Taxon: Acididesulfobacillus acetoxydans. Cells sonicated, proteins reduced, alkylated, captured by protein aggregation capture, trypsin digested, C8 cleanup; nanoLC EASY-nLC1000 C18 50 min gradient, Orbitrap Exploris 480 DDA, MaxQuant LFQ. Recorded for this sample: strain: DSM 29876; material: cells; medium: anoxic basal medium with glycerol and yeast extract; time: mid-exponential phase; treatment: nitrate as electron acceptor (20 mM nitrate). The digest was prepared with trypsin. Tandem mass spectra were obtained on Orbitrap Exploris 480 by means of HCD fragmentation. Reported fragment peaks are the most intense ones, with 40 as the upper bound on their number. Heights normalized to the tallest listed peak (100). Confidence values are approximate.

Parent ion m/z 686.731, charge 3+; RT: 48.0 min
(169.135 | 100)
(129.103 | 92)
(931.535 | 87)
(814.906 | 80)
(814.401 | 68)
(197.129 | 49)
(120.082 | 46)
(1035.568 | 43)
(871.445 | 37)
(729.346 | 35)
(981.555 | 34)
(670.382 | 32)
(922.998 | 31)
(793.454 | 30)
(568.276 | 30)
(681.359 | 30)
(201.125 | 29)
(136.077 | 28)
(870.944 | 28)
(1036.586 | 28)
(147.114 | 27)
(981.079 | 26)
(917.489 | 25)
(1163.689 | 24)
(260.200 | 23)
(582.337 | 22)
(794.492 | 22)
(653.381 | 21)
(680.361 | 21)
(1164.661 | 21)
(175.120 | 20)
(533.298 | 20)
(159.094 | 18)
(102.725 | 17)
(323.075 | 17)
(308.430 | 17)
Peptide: PVNGAEITLKELISDAFLK [0.90]
PTMs: none
Theoretical neutral mass: 2057.1409 Da
Share of listed intensity explained: 54%
Cleavages seen: 9 of 18
Precursor neutral mass: 2057.171 Da
Residues the ladder does not order: P1-V2, N3-E6, T8-L9, E11-L12, S14-F17
Assignments: 169.135 a2, 129.103 y1-H2O, 931.535 y17²⁺, 197.129 b2, 120.082 imm F, 1035.568 y9, 922.998 y17-NH3²⁺, 793.454 y7, 568.276 b6, 681.359 b7, 201.125 int IS, 147.114 y1, 1163.689 y10, 260.200 y2, 582.337 y10²⁺, 680.361 y6